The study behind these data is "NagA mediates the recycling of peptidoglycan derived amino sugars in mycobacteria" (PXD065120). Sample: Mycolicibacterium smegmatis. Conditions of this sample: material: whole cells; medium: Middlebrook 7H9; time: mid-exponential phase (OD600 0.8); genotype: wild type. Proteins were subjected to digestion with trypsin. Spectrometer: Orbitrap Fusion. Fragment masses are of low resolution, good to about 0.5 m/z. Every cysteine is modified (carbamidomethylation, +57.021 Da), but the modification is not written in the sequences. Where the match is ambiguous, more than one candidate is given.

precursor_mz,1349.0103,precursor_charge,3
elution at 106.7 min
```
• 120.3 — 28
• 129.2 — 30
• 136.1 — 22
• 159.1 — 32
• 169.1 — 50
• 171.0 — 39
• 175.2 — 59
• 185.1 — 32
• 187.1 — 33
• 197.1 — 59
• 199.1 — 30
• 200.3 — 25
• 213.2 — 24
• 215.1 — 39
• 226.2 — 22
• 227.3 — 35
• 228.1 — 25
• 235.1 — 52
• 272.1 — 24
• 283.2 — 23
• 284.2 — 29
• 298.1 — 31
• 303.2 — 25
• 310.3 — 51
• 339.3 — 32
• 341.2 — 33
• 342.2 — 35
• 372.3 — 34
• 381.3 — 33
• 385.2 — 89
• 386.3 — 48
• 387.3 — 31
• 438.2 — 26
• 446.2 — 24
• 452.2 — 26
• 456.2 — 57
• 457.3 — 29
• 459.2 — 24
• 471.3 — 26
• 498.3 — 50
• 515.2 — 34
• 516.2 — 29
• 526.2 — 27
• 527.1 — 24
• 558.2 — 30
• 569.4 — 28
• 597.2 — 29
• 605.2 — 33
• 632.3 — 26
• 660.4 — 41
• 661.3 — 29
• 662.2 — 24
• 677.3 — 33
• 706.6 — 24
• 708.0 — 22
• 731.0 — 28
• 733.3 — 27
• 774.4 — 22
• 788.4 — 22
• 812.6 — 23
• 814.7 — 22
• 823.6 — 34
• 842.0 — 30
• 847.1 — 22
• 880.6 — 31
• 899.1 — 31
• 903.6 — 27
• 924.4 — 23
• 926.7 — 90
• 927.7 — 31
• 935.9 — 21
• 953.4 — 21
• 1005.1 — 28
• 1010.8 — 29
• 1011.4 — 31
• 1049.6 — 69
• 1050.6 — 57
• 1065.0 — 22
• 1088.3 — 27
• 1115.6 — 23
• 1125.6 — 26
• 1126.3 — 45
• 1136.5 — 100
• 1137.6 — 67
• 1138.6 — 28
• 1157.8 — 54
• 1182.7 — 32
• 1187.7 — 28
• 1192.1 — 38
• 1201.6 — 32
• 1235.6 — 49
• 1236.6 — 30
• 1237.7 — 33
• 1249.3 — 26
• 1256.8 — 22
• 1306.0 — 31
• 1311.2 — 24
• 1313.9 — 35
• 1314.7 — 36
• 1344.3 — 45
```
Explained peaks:
136.1  Y immonium
159.1  W immonium
175.2  y1
187.1  a2
197.1  b2-H2O
215.1  b2
284.2  b3-H2O
303.2  y5^2
385.2  b4-H2O
446.2  a5
456.2  b5-H2O
632.3  a6
660.4  b6
788.4  b7
842.0  b14^2
880.6  y24^3
1010.8  y27^3
1049.6  y9
1050.6  y9 iso1
1125.6  y21^2
1136.5  y10
1137.6  y10 iso1
1235.6  y11
1236.6  y11 iso1
1313.9  b23^2
Top hit: DVSTAWQLDAYRFEIPVIAHPTDALVSPEFAIEMGR
Reliability: 90%
Other contenders: none found
Modified residues: none
Molecular formula: C184H278N46O55S
Intensity explained: 32%
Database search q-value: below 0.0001
Source protein: Uncharacterized oxidoreductase MSMEG_1603/MSMEI_1564 (MSMEG_1603, A0QSU4)
Position in protein: 32-67
Measured neutral mass: 4044.009 Da
Residues whose order the peaks leave open: D1-V2, S3-W6, L8-D9, A10-R12, F13-E14, P16-D23, A24-L25, P28-A31, I32-G35